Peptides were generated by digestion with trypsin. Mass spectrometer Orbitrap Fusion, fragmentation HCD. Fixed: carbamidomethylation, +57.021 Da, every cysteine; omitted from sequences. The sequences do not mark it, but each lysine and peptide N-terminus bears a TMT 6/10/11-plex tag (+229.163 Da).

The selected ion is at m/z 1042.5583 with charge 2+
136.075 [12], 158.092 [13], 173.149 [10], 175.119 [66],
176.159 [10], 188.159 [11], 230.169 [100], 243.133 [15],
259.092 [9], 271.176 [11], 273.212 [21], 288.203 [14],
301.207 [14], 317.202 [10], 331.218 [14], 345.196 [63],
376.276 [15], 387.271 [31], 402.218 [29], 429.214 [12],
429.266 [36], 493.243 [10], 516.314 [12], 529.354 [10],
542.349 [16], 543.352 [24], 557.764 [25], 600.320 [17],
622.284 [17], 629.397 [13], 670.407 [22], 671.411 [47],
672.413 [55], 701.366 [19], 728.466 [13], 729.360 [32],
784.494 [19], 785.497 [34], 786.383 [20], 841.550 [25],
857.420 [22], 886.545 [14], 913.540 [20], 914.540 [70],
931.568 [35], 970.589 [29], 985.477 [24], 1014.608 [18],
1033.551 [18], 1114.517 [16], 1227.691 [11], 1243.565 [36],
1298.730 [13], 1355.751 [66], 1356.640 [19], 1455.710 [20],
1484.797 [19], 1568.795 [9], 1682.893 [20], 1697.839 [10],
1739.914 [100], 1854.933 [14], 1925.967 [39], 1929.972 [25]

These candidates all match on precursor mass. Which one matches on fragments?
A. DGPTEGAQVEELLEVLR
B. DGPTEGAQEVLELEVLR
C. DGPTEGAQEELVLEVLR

It is C, DGPTEGAQEELVLEVLR. Per candidate, the matched b and y ions number 21 for A, 23 for B and 27 for C.

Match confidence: almost certain
Assignments: 230.17 [tag ion]; 1739.91 [y16]; 1355.75 [y12]; 175.12 [y1]; 345.20 [b1]; 1243.57 [b10]; 729.36 [b5]; 387.27 [y3]; 970.59 [y8]; 402.22 [b2]; 841.55 [y7]; 985.48 [b8]; 857.42 [b7]; 786.38 [b6]; 1455.71 [b12]; 1682.89 [y15]; 701.37 [a5]; 1356.64 [b11]; 1484.80 [y13]; 1033.55 [p-H2O 2+]; 600.32 [b4]; 1114.52 [b9]; 243.13 [internal EL]; 288.20 [y2]; 728.47 [y6]; 158.09 [y1-NH3]; 1298.73 [y11]; 629.40 [y5]; 516.31 [y4]; 271.18 [y2-NH3]; 1227.69 [y10]; 317.20 [a1]; 1697.84 [b14]; 259.09 [internal EE]; 1568.80 [b13]